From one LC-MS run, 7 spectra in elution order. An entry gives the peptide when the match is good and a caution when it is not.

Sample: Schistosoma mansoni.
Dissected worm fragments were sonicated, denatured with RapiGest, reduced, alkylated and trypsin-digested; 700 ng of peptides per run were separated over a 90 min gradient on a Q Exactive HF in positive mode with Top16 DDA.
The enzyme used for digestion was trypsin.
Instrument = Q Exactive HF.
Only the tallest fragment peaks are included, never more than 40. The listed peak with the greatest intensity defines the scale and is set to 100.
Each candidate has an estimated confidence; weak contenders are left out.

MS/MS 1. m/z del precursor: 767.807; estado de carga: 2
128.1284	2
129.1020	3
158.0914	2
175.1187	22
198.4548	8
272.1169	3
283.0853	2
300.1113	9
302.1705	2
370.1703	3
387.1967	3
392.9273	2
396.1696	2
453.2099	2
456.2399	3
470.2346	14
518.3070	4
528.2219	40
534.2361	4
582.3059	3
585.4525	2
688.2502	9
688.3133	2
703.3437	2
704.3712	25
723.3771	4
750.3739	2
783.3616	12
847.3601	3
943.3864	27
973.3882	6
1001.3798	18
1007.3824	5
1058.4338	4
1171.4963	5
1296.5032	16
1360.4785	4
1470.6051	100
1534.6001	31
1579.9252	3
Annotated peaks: 175.1187: y1, 387.1967: y3, 534.2361: y4, 847.3601: y7, 1007.3824: y8, 300.1113: b2, 528.2219: b4, 688.2502: b5, 1001.3798: b8, 1360.4785: b11, 158.0914: y1-NH3, 370.1703: y3-NH3, 470.2346: y4-CH4SO, 783.3616: y7-CH4SO, 943.3864: y8-CH4SO, 1171.4963: y10-CH4SO, 283.0853: b2-NH3, 396.1696: b3-NH3, 272.1169: a2, 973.3882: a8, 1534.6001: prec
Potential peptides:
1. C[+39.9949]RIDC[+57.0215]PSEM[+15.9949]PDR: 0.75
Observed mass: 1533.599 Da

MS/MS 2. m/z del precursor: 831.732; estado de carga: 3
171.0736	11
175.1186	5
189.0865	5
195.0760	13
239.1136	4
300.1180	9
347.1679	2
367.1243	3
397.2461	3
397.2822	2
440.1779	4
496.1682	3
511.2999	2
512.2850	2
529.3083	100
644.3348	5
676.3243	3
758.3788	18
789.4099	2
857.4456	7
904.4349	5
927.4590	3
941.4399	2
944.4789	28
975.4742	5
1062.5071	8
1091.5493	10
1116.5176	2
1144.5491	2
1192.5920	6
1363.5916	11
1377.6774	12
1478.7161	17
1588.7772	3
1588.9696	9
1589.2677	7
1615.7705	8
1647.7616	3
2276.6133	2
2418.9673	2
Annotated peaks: 175.1186: y1, 529.3083: y5, 644.3348: y6, 758.3788: y7, 857.4456: y8, 944.4789: y9, 1091.5493: y10, 1192.5920: y11, 1377.6774: y13, 1478.7161: y14, 1615.7705: y15, 189.0865: b2, 1116.5176: b11, 511.2999: y5-H2O, 512.2850: y5-NH3, 927.4590: y9-NH3, 1144.5491: y22-NH3^2, 171.0736: b2-H2O, 300.1180: b3-H2O, 239.1136: int(TH)
Potential peptides:
1. STESATTVTHTGQTFSVNDPSVAR: 0.99
Matched intensity: 74%
Bonds covered: 12 of 23
Observed mass: 2492.174 Da

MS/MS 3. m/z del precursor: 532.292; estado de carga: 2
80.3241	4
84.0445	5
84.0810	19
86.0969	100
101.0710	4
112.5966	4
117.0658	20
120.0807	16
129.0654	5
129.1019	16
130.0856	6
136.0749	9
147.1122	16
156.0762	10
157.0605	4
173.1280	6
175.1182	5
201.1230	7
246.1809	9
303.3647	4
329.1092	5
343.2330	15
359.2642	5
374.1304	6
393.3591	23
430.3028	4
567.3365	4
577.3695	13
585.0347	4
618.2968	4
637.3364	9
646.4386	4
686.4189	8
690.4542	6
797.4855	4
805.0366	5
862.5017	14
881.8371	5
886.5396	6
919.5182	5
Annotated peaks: 147.1122: y1, 246.1809: y2, 359.2642: y3, 430.3028: y4, 577.3695: y5, 690.4542: y6, 862.5017: y8, 919.5182: y9, 374.1304: b4, 129.1019: y1-H2O, 130.0856: y1-NH3, 117.0658: a1, 84.0810: immonium K-NH3, 86.0969: immonium L/I, 120.0807: immonium F
Potential peptides:
1. [+57.0215]-SGGDLFALVK: 0.70
Observed mass: 1062.569 Da

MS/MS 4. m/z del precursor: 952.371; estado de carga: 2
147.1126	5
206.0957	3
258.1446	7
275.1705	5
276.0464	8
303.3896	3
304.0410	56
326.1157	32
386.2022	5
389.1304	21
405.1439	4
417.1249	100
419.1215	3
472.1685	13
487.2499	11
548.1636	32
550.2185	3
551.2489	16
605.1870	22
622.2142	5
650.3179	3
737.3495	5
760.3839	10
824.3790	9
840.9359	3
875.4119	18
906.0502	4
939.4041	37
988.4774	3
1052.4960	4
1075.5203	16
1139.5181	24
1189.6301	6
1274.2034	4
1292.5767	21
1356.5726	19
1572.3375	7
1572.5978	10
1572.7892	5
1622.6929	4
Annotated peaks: 147.1126: y1, 275.1705: y2, 551.2489: y4, 650.3179: y5, 737.3495: y6, 824.3790: y7, 939.4041: y8, 1052.4960: y9, 1139.5181: y10, 1356.5726: y12, 304.0410: b2, 417.1249: b3, 548.1636: b4, 605.1870: b5, 258.1446: y2-NH3, 386.2022: y3-H2O, 487.2499: y4-CH4SO, 760.3839: y7-CH4SO, 875.4119: y8-CH4SO, 1075.5203: y10-CH4SO, 1292.5767: y12-CH4SO, 276.0464: a2, 389.1304: a3, 405.1439: int(M[+15.9949]EQ)
Potential peptides:
1. C[+39.9949]C[+57.0215]LMGC[+57.0215]SIDSSVM[+15.9949]EQK: 0.90
Matched intensity: 81%
Bonds covered: 13 of 15
Observed mass: 1902.727 Da

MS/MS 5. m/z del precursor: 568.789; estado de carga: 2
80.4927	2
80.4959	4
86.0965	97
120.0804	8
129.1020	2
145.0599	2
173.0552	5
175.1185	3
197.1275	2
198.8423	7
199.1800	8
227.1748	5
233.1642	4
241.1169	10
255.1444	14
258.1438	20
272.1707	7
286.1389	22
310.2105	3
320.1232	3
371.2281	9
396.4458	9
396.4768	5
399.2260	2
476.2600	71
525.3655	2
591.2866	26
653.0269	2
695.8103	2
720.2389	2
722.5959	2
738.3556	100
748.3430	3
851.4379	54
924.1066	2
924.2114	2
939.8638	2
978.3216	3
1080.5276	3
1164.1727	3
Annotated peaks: 175.1185: y1, 272.1707: y2, 476.2600: y4, 591.2866: y5, 738.3556: y6, 851.4379: y7, 173.0552: b2, 286.1389: b3, 399.2260: b4, 255.1444: y2-NH3, 145.0599: a2, 258.1438: a3, 371.2281: a4, 199.1800: int(LL-CO), 227.1748: int(LL), 320.1232: int(FDG), 86.0965: immonium L/I, 120.0804: immonium F
Potential peptides:
1. N[+0.9840]GLLFDGFPR: 0.98
Matched intensity: 85%
Bonds covered: 7 of 9
Observed mass: 1135.563 Da

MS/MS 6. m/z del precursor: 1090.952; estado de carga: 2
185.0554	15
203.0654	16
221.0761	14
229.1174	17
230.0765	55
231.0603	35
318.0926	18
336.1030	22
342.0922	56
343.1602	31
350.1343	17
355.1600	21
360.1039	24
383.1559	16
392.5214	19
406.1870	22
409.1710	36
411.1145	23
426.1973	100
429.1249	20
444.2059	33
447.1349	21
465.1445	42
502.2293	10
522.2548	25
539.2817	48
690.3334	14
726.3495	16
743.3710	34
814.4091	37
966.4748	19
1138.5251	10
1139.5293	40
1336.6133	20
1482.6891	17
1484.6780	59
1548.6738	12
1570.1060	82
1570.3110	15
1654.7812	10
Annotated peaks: 221.0761: y2, 336.1030: y3, 465.1445: y4, 230.0765: b2, 343.1602: b3, 444.2059: b4, 743.3710: b6, 814.4091: b7, 203.0654: y2-H2O, 318.0926: y3-H2O, 447.1349: y4-H2O, 426.1973: b4-H2O, 539.2817: b5-H2O, 726.3495: b6-NH3, 229.1174: int(VE), 231.0603: int(N[+0.9840]D), 342.0922: int(EN[+0.9840]D-H2O), 360.1039: int(EN[+0.9840]D)
Potential peptides:
1. DNLTLWASDQTAEGDVEN[+0.9840]DS: 0.90
Matched intensity: 54%
Bonds covered: 8 of 19
Observed mass: 2179.889 Da

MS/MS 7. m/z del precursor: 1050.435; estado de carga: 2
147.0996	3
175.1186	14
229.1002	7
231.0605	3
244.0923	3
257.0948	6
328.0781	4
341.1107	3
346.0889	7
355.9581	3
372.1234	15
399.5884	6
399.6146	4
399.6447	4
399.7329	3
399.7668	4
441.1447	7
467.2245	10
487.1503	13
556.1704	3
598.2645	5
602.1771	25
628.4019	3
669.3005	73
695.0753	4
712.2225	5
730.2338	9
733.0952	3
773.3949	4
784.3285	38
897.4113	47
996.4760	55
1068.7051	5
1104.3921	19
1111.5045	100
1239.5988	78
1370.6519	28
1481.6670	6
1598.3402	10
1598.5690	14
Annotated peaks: 175.1186: y1, 467.2245: y3, 598.2645: y4, 669.3005: y5, 784.3285: y6, 897.4113: y7, 996.4760: y8, 1111.5045: y9, 1239.5988: y10, 1370.6519: y11, 257.0948: b2, 372.1234: b3, 487.1503: b4, 602.1771: b5, 730.2338: b6, 1104.3921: b9, 1481.6670: y12-NH3, 712.2225: b6-H2O, 229.1002: a2, 231.0605: int(DD), 244.0923: int(DQ), 346.0889: int(DDD)
Potential peptides:
1. C[+39.9949]LDDDQMKDVIDAMYER: 0.75
Observed mass: 2098.855 Da